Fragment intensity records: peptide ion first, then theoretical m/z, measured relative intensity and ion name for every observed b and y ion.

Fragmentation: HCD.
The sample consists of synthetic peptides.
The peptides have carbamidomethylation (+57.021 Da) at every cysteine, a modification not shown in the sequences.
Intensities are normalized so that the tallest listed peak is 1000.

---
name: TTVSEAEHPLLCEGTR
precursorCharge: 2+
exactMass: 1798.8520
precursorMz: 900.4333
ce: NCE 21
ions:
  333.1881: 100  # y3
  518.2457: 50  # b5
  622.2614: 70  # y5
  641.8141: 100  # y11²⁺
  706.3354: 40  # y12²⁺
  718.3254: 90  # b7
  735.3454: 60  # y6
  749.8514: 290  # y13²⁺
  799.3856: 230  # y14²⁺
  855.3843: 710  # b8
  945.4822: 1000  # y8
  1065.5211: 40  # b10
  1082.5411: 370  # y9
  1178.6052: 90  # b11
  1211.5837: 180  # y10
  1282.6208: 110  # y11
  1467.6785: 60  # b13
  1498.6954: 60  # y13

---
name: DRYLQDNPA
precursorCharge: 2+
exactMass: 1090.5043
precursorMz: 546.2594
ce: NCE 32
ions:
  187.1077: 1000  # y2
  272.1353: 40  # b2
  301.1506: 20  # y3
  338.6743: 20  # b5²⁺
  435.1987: 40  # b3
  453.2092: 20  # b7²⁺
  501.7356: 10  # b8²⁺
  548.2827: 170  # b4
  676.3413: 170  # b5
  791.3682: 500  # b6
  905.4112: 820  # b7

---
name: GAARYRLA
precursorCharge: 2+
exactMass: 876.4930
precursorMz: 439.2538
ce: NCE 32
ions:
  129.0659: 591  # b2
  200.1030: 91  # b3
  203.1390: 242  # y2
  338.1879: 1000  # b6²⁺
  339.7059: 61  # y5²⁺
  356.2041: 212  # b4
  359.2401: 136  # y3
  375.2245: 121  # y6²⁺
  394.7299: 106  # b7²⁺
  519.2674: 61  # b5
  522.3035: 849  # y4

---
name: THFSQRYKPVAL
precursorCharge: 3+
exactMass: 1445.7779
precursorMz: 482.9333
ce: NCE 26
ions:
  132.1019: 170  # y1
  203.1390: 190  # y2
  239.1139: 500  # b2
  379.1906: 20  # b6²⁺
  386.1823: 70  # b3
  399.2602: 50  # y4
  524.7698: 90  # b8²⁺
  531.3087: 100  # y9²⁺
  573.2961: 40  # b9²⁺
  604.8430: 1000  # y10²⁺
  622.8304: 240  # b10²⁺
  658.3489: 180  # b11²⁺
  673.3724: 60  # y11²⁺
  1048.5323: 20  # b8

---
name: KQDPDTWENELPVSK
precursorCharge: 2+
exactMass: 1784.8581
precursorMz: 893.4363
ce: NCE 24
ions:
  147.1128: 50  # y1
  234.1448: 270  # y2
  257.1608: 80  # b2
  333.2133: 30  # y3
  372.1878: 840  # b3
  430.2660: 1000  # y4
  543.3501: 150  # y5
  584.2675: 220  # b5
  622.2650: 80  # b10²⁺
  678.8069: 30  # b11²⁺
  685.3151: 40  # b6
  707.8461: 50  # y12²⁺
  727.3333: 40  # b12²⁺
  776.8676: 50  # b13²⁺
  786.4356: 90  # y7
  820.3835: 150  # b14²⁺
  829.3889: 120  # y14²⁺
  871.3945: 120  # b7
  915.4782: 90  # y8
  1000.4371: 60  # b8
  1101.5575: 90  # y9
  1202.6052: 150  # y10
  1243.5226: 110  # b10
  1356.6067: 480  # b11
  1414.6849: 680  # y12
  1529.7118: 180  # y13
  1552.7278: 100  # b13
  1657.7704: 30  # y14

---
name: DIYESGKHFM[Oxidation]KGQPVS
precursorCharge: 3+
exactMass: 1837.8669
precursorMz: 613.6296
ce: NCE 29
ions:
  106.0499: 132  # y1
  205.1183: 22  # y2
  229.1183: 494  # b2
  302.1711: 363  # y3
  392.1816: 110  # b3
  455.2286: 22  # y8²⁺
  465.7194: 22  # b8²⁺
  521.2242: 44  # b4
  523.7581: 33  # y9²⁺
  539.2536: 33  # b9²⁺
  587.8055: 11  # y10²⁺
  615.3461: 22  # y6
  616.3162: 110  # y11²⁺
  659.8323: 319  # y12²⁺
  705.3295: 44  # b12²⁺
  724.3536: 319  # y13²⁺
  762.3815: 33  # y7
  769.3588: 132  # b13²⁺
  805.8852: 1000  # y14²⁺
  867.4194: 33  # b15²⁺
  909.4499: 33  # y8
  1046.5088: 33  # y9